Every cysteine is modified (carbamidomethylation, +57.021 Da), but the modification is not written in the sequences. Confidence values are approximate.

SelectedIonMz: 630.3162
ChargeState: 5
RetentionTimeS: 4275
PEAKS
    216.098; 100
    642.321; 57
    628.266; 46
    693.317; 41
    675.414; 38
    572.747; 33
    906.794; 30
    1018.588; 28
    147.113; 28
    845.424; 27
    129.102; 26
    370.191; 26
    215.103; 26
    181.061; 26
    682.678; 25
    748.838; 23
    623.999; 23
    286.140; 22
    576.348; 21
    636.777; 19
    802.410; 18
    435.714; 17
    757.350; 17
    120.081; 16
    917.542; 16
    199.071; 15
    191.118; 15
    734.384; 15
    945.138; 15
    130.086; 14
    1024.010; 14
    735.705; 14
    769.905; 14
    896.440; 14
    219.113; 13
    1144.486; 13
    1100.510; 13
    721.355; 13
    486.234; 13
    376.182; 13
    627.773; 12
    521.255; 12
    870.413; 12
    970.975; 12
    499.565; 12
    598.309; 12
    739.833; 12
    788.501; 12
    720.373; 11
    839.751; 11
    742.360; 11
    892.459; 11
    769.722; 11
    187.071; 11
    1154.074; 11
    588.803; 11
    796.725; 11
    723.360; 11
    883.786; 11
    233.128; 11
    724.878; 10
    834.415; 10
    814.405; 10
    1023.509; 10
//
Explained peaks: y(1) +K at 147.113; y(3) +ND at 376.182; y(5) +HD at 628.266; y(10) at 1144.486; y(10)++ at 572.747; y(11)++ +Q at 636.777; y(12)++ +I at 693.317; y(13)++ +Q at 757.350; y(19)+++ at 735.705; y(21)+++ +VT at 802.410; y(22)+++ +E at 845.424; y(24)+++ +AL at 906.794; y(25)+++ +D at 945.138; b(2) +SQ at 216.098; y(1)-H2O at 129.102; y(1)-NH3 at 130.086; y(11)-H2O++ at 627.773; y(13)-NH3++ at 748.838; b(2)-NH3 at 199.071; internal-VDA at 286.140
Best hit: SQVDALEVTHKLEALQIQNGHAHHDNDK (high, 90%)
Calculated mass: 3146.5493 Da | Explained intensity: 43% | Bond coverage: 13 of 27

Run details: Species of origin: Trichoplusia ni. The protease used was trypsin. The instrument in this experiment was Orbitrap Exploris 480; ions were fragmented by HCD.